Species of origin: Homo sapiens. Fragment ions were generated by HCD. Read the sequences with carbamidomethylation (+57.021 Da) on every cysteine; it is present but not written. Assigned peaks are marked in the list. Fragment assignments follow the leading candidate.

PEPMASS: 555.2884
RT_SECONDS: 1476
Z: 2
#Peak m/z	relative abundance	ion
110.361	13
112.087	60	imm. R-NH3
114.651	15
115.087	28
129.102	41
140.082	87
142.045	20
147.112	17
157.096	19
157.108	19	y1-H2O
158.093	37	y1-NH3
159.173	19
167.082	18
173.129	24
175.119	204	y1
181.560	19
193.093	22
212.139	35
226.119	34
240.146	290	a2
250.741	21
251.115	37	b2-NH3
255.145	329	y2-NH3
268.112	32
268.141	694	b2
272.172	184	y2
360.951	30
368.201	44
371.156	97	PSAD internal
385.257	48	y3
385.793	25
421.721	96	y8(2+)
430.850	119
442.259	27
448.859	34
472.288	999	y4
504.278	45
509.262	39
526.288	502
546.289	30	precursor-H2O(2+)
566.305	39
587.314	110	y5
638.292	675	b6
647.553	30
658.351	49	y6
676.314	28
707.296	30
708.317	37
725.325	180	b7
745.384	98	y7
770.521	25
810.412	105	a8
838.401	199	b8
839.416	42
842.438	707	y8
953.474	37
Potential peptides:
1) (-17.03)-QRPSADSLPR: 99%
Modifications: cyclisation to pyroglutamate on the N-terminus; Monoisotopic mass: 1108.5625 Da; Error: -0.2 ppm; Intensity explained: 77%; Bond coverage: 8 of 9; Source protein: C3a anaphylatoxin chemotactic receptor (C3AR1, Q16581); Organism: Homo sapiens; Observed mass: 1108.562 Da; Order taken from the database: Q1-R2